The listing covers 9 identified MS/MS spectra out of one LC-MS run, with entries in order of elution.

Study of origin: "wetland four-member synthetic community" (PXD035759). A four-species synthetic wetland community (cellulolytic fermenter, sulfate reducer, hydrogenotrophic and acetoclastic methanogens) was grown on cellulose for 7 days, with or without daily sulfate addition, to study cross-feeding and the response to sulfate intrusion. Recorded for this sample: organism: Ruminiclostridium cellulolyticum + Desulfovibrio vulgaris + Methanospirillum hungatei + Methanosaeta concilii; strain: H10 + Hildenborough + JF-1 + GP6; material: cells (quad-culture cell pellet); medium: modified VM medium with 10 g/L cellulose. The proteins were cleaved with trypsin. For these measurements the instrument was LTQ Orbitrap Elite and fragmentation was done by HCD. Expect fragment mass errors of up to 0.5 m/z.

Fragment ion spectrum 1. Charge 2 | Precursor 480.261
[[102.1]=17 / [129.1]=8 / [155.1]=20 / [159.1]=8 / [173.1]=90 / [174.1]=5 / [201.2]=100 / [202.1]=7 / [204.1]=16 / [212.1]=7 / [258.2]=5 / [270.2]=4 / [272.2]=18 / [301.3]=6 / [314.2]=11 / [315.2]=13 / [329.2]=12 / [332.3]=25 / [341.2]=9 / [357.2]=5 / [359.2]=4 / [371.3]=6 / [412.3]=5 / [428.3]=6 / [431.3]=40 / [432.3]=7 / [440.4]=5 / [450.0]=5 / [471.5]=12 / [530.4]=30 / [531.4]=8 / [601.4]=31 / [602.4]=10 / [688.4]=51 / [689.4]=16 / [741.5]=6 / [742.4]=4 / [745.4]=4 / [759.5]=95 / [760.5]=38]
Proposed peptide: AEASAVVQGK
Reliability: 99%
Matched peaks:
ion	m/z
y1-H2O	129.1
a2	173.1
b2	201.2
y2	204.1
b3	272.2
y6²⁺	301.3
y3-H2O	314.2
y3-NH3	315.2
y3	332.3
b4-H2O	341.2
b4	359.2
b5-H2O	412.3
y4	431.3
y4+i	432.3
parent-H2O²⁺	471.5
y5	530.4
y5+i	531.4
y6	601.4
y6+i	602.4
y7	688.4
y7+i	689.4
y8-H2O	741.5
y8	759.5
y8+i	760.5

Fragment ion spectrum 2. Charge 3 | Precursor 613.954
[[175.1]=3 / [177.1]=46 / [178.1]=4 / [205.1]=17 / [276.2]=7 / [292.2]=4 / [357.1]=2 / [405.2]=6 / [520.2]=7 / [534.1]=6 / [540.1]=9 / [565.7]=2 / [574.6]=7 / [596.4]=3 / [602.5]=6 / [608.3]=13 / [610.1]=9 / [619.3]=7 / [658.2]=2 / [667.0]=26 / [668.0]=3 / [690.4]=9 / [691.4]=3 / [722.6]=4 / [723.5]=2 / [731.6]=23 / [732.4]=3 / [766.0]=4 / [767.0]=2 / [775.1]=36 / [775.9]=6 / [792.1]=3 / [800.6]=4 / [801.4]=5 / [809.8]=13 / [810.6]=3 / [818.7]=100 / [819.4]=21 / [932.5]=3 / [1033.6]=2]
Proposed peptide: GFSSENANTNKAVDETR
Reliability: 99%
Matched peaks:
ion	m/z
y1	175.1
a2	177.1
b2	205.1
y2	276.2
b3	292.2
y3	405.2
y4	520.2
y15-H2O³⁺	540.1
y10²⁺	574.6
parent-H2O³⁺	608.3
y11²⁺	610.1
y5	619.3
y12²⁺	667.0
y6	690.4
y6+i	691.4
y13²⁺	731.6
y14²⁺	775.1
y7-NH3	801.4
y15-NH3²⁺ or y15-H2O²⁺	809.8
y15²⁺	818.7
y8	932.5
y9	1033.6

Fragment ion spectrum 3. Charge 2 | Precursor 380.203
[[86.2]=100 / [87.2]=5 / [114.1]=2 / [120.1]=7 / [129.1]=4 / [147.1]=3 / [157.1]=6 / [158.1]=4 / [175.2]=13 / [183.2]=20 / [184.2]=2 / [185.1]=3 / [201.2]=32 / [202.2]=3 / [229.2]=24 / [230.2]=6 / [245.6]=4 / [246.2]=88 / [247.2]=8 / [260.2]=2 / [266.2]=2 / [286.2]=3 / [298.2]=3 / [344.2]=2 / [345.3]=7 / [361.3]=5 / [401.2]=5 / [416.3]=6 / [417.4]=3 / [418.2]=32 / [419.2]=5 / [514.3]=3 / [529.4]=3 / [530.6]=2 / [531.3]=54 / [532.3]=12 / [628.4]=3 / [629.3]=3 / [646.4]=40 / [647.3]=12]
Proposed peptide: LDIGDAR
Reliability: 99%
Matched peaks:
ion	m/z
y1-H2O	157.1
y1	175.2
a2	201.2
b2	229.2
y2	246.2
y5²⁺	266.2
y3-NH3	344.2
y3	361.3
y4-NH3	401.2
y4	418.2
y4+i	419.2
y5	531.3
y5+i	532.3
y6-H2O	628.4
y6	646.4
y6+i	647.3

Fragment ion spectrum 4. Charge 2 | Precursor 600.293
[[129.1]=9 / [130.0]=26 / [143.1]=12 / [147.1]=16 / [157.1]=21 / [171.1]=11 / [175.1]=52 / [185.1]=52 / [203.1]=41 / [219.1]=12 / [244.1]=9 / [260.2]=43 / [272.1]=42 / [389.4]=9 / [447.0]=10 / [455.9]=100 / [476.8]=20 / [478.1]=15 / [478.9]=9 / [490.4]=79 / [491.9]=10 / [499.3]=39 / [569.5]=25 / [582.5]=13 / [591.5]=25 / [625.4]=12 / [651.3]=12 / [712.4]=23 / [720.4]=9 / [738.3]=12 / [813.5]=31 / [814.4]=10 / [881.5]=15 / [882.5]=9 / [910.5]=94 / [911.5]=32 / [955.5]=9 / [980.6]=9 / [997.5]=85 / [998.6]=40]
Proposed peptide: TTSPTSSYDLK
Reliability: 99%
Matched peaks:
ion	m/z
y1-H2O	129.1
y1	147.1
a2	175.1
b2-H2O	185.1
b2	203.1
y2	260.2
b3-H2O	272.1
y8²⁺	455.9
y9²⁺	499.3
parent-H2O²⁺	591.5
y5	625.4
y6	712.4
y7	813.5
y7+i	814.4
y8	910.5
y8+i	911.5
y9-NH3	980.6
y9	997.5
y9+i	998.6

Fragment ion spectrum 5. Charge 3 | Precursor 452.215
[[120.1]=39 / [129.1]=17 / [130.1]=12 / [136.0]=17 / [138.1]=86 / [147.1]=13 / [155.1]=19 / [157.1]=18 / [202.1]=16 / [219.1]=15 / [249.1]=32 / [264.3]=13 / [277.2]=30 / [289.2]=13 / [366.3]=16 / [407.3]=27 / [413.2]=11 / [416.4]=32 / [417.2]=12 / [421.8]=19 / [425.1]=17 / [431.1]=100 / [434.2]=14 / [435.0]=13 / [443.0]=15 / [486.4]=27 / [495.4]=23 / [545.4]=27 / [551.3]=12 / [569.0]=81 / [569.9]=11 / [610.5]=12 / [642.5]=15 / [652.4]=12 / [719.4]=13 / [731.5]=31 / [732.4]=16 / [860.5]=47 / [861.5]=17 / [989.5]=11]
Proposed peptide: AM[Oxidation]FEEGEELRK
Reliability: 99%
Matched peaks:
ion	m/z
immonium F	120.1
y1-H2O	129.1
y1	147.1
b2	219.1
y6²⁺ or b3	366.3
y3	416.4
y3+i	417.2
y7-H2O²⁺	421.8
y7²⁺	431.1
y8-H2O²⁺	486.4
y8²⁺ or b4	495.4
y4	545.4
y9²⁺	569.0
y10²⁺	642.5
y6	731.5
y6+i	732.4
y7	860.5
y7+i	861.5
y8	989.5

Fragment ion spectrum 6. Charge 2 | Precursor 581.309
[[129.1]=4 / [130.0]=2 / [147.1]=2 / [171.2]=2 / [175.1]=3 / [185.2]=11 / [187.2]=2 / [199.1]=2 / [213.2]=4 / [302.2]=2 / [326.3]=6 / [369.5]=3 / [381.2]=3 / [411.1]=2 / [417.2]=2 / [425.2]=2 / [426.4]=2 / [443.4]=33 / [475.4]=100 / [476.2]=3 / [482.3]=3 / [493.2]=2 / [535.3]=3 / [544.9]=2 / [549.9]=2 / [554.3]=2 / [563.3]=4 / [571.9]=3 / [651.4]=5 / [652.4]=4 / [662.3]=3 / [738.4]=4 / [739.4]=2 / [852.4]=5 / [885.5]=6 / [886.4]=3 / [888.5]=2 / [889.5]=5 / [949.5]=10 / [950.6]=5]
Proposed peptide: IVPGM[Oxidation]LM[Oxidation]AAAR
Reliability: 90%
Matched peaks:
ion	m/z
y1	175.1
a2	185.2
b2	213.2
y9²⁺	475.4
y5	535.3
y8	852.4
a9	888.5
y9	949.5
y9+i	950.6

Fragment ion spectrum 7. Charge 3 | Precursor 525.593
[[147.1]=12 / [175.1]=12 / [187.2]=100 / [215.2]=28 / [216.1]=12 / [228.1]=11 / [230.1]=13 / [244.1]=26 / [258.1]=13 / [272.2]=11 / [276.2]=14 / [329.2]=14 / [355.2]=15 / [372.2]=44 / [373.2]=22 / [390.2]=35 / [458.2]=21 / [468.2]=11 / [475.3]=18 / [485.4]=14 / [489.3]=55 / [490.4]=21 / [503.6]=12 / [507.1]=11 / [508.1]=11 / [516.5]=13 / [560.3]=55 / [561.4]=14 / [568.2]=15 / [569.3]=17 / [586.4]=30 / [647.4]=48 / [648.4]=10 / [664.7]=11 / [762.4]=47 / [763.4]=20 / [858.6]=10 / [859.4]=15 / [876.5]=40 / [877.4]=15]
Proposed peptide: TINEQLNDSAVNEK
Reliability: 99%
Matched peaks:
ion	m/z
y1	147.1
a2	187.2
b2	215.2
y2	276.2
b3	329.2
y3-H2O	372.2
y3	390.2
b4	458.2
y4	489.3
y4+i	490.4
y5	560.3
y5+i	561.4
b5-H2O	568.2
b5-NH3	569.3
b5	586.4
y6	647.4
y6+i	648.4
y7	762.4
y7+i	763.4
y8-NH3	859.4
y8	876.5
y8+i	877.4

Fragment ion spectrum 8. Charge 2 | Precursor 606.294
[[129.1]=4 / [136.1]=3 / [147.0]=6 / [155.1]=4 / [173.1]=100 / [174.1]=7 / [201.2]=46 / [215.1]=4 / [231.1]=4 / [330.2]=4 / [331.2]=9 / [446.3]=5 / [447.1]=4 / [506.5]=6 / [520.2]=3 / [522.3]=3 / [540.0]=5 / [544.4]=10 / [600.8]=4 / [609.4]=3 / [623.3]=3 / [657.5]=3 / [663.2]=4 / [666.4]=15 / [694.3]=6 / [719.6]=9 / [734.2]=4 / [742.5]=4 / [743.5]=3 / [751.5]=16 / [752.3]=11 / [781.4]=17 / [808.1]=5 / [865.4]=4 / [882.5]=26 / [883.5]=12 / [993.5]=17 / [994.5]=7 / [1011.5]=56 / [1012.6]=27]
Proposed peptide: TVETDGYDAIK
Reliability: 99%
Matched peaks:
ion	m/z
y1-H2O	129.1
immonium Y	136.1
y1	147.0
a2	173.1
b2	201.2
b3	330.2
y3	331.2
y4	446.3
y9²⁺	506.5
y5	609.4
y6	666.4
y7	781.4
y8-NH3	865.4
y8	882.5
y8+i	883.5
y9-H2O	993.5
y9	1011.5
y9+i	1012.6

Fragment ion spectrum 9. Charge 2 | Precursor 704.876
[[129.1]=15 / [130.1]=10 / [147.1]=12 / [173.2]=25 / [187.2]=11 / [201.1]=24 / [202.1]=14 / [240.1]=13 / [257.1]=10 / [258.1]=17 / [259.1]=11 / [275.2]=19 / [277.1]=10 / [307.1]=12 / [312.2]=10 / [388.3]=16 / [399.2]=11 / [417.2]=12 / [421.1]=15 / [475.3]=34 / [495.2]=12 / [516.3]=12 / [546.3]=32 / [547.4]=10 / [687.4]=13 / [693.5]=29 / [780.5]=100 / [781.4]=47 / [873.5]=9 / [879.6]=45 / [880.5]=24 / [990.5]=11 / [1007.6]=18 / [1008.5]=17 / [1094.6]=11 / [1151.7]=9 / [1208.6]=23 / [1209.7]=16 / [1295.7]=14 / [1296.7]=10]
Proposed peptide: LSGGSQVSFASLQK
Reliability: 99%
Matched peaks:
ion	m/z
y1-H2O	129.1
y1	147.1
a2	173.2
b2	201.1
b3-H2O	240.1
y2-H2O	257.1
b3	258.1
y2	275.2
y3	388.3
y4	475.3
y5	546.3
y5+i	547.4
y6	693.5
y7	780.5
y7+i	781.4
y8	879.6
y8+i	880.5
y9-NH3	990.5
y9	1007.6
y10	1094.6
y11	1151.7
y12	1208.6
y12+i	1209.7
y13	1295.7
y13+i	1296.7